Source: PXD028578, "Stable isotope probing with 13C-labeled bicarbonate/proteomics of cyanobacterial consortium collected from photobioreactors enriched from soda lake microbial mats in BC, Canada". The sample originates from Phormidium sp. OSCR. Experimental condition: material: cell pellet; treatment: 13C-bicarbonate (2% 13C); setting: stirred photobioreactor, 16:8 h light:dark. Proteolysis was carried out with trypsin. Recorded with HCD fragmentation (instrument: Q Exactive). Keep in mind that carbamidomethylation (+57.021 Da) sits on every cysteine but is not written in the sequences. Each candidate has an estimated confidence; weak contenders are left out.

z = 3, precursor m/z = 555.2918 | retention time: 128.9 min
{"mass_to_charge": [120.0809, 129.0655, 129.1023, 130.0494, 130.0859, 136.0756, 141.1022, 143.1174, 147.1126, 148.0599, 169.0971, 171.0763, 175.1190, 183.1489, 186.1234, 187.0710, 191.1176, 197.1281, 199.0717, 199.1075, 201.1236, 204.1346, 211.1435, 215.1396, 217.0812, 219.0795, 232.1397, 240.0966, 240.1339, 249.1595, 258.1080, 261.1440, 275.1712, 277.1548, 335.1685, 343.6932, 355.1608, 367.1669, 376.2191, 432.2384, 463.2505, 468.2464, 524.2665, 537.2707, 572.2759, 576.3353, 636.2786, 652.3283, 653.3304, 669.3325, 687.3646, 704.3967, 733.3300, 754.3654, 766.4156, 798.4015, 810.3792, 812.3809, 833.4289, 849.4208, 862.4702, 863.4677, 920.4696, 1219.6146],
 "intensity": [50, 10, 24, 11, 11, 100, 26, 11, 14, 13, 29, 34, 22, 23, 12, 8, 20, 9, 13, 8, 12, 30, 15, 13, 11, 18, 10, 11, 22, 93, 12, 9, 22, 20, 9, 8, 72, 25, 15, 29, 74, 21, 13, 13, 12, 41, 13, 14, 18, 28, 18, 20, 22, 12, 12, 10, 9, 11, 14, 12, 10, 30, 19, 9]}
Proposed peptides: {"IYPAADLSEQISTAGK": 0.99}
Mass error: +4.3 ppm
Intensity explained: 49%
Bond coverage: 11 of 15
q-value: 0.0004
Assignments:
y(1)	147.1126
y(2)	204.1346
y(3)	275.1712
y(4)	376.2191
y(5)	463.2505
y(6)	576.3353
y(7)	704.3967
y(8)	833.4289
y(9)	920.4696
y(12)	1219.6146
b(2)	277.1548
y(1)-H2O	129.1023
y(1)-NH3	130.0859
y(2)-H2O	186.1234
y(7)-NH3	687.3646
y(7)-H2O(2+)	343.6932
a(2)	249.1595
internal PAA	240.1339
internal AAD	258.1080
internal PAAD	355.1608
internal PAADL	468.2464
imm. Y	136.0756